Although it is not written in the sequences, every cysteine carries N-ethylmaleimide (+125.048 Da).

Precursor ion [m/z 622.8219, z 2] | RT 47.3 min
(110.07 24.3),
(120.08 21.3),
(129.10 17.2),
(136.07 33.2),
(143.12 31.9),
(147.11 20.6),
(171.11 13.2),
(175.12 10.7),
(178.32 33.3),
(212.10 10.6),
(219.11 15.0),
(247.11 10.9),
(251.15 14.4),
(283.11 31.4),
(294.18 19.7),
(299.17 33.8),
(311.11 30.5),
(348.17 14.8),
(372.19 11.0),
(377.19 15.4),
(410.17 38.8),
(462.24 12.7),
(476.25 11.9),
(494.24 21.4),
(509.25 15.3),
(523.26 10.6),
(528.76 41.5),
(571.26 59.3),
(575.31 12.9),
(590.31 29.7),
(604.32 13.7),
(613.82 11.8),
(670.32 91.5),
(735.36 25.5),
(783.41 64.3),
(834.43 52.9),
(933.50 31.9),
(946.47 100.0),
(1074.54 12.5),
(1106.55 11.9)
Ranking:
- GLQYLVENH(+15.99)R (confidence 0.70)
Labelled peaks: imm. H = 110.07 | imm. Y = 136.07 | a2 = 143.12 | b2 = 171.11 | y1 = 175.12 | b3 = 299.17 | b4 = 462.24 | y8-H2O++ = 528.76 | y4 = 571.26 | b5 = 575.31 | parent-H2O++ = 613.82 | y5 = 670.32 | y6 = 783.41 | y7 = 946.47 | y8 = 1074.54

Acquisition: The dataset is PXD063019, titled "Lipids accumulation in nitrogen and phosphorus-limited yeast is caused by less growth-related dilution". The study covers Yarrowia lipolytica and Rhodotorula toruloides. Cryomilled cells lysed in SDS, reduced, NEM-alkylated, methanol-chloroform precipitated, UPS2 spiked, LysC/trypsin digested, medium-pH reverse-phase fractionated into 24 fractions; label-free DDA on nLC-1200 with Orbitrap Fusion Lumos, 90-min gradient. The proteins had been digested by trypsin. Acquired with HCD fragmentation.